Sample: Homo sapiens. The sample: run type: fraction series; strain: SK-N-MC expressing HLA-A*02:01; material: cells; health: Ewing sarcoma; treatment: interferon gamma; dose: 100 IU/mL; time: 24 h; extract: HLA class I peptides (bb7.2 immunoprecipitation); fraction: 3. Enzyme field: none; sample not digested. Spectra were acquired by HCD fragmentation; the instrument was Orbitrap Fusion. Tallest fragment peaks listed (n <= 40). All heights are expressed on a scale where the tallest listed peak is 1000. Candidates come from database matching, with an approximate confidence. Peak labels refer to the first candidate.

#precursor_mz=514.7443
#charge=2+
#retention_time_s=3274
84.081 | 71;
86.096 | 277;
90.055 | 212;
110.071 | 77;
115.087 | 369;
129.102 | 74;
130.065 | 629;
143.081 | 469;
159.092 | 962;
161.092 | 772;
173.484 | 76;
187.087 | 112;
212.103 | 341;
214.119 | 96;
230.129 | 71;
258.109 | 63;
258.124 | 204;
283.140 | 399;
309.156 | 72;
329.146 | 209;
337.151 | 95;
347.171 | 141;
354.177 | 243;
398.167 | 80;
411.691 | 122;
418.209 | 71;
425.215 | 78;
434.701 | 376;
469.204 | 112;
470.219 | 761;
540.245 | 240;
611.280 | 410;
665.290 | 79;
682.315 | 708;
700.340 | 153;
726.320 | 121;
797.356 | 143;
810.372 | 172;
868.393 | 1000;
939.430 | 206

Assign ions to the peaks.
90.055 y1
115.087 a2
143.081 b2
159.092 imm W
161.092 y2
212.103 PN internal
214.119 b3
230.129 AW-CO internal
258.109 AAD internal
258.124 AW internal
283.140 PNA internal
329.146 b4
347.171 y3
354.177 PNAA internal
398.167 ADPN internal
418.209 y4
540.245 b6
611.280 b7
665.290 b8-NH3
682.315 b8
700.340 y7
797.356 y8-H2O
868.393 b9
939.430 b10

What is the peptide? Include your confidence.
AAADPNAAWAA - secure

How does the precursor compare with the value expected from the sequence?
The expected m/z is 514.7434, making the error +1.7 ppm.

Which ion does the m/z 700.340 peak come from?
mz=700.340; ion=y7; description=the last 7 residues (PNAAWAA), charge 1+